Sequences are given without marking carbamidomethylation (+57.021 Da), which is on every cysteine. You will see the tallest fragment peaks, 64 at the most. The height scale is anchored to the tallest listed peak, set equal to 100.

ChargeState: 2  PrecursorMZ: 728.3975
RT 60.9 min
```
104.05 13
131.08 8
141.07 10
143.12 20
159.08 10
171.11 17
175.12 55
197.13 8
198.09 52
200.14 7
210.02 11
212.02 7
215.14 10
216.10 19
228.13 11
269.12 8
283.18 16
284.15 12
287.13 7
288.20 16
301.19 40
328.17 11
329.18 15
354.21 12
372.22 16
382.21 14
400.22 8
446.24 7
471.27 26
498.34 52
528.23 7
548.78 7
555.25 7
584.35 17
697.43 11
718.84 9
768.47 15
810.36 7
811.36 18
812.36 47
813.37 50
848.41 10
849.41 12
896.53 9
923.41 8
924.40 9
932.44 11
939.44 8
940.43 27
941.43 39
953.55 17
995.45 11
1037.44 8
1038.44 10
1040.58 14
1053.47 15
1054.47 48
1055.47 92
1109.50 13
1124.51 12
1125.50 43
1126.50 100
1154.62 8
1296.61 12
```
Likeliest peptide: STLNSGGAAILPAAGR
Probability correct: 90%
Chemical formula: C61H106N20O21; Share of listed intensity explained: 14%; Bond coverage: 9 of 15; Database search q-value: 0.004; Protein match: 2-hydroxyacyl-CoA lyase (AXG93_3114s1020, A0A176W849); Organism: Marchantia polymorpha; Neutral mass: 1454.780 Da
Fragment matches: 175.12 y1, 471.27 y5, 584.35 y6, 697.43 y7, 768.47 y8, 896.53 y10, 953.55 y11, 1040.58 y12, 1154.62 y13

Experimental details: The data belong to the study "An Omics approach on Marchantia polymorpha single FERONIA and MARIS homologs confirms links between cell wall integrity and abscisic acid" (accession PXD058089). Derived from Marchantia polymorpha. Recorded for this sample: run type: fraction series; material: thallus with rhizoids; pooled conditions: Tak-1, Tak-2, Mpfer-1, Mpmri-1; extract: strong cation exchange fractionation; fraction: SCX fraction 5. The proteins underwent trypsin digestion. The instrument was Q Exactive Plus, and the fragmentation method was HCD.